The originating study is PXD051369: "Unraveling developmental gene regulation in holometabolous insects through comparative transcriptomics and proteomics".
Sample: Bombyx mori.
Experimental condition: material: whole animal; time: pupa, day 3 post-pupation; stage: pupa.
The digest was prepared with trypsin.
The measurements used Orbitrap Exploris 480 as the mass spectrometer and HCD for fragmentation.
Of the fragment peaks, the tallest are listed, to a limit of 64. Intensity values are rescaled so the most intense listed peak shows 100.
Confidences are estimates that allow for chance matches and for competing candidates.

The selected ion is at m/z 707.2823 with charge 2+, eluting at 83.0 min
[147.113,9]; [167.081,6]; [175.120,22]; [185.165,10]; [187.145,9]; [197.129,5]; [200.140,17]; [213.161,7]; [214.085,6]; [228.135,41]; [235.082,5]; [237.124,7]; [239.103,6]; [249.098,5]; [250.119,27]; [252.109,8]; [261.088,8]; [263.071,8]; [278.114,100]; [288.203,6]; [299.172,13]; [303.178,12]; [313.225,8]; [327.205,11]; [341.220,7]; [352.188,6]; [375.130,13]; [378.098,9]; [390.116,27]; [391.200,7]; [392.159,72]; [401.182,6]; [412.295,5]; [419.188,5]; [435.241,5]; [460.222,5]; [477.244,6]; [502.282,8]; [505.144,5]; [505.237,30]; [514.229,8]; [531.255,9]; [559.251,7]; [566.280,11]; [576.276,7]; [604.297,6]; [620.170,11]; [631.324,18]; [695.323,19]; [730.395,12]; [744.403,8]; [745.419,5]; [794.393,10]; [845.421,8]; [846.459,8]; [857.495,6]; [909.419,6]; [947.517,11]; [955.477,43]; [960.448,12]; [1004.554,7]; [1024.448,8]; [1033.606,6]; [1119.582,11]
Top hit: [Gln->pyro-Glu]-QMM[Oxidation]DDVEMM[Oxidation]IR
Probability correct: 0.85
Could also be: [Gln->pyro-Glu]-QMM[Oxidation]DDVEM[Oxidation]MIR (prob. 0.05); [Gln->pyro-Glu]-QM[Oxidation]MDDVEMM[Oxidation]IR (prob. 0.05)
The peaks do not settle the modification site.
Mods: cyclisation to pyroglutamate on the N-terminus, oxidation on M3 and oxidation on M9
Elemental formula: C55H92N14O21S4
Calculated monoisotopic mass: 1412.5444 Da
Bonds covered: 8 of 10
Residues the ladder does not order: Q1-M3
Assignments, taking the likeliest candidate:
y(1): 175.120
y(2): 288.203
b(3): 390.116
y(3): 435.241
y(4)-CH4SO: 502.282
b(4): 505.144
y(4): 566.280
b(5): 620.170
y(5)-CH4SO: 631.324
y(5): 695.323
y(6)-CH4SO: 730.395
y(6): 794.393
y(7)-CH4SO: 845.421
y(7): 909.419
y(8)-CH4SO: 960.448
y(8): 1024.448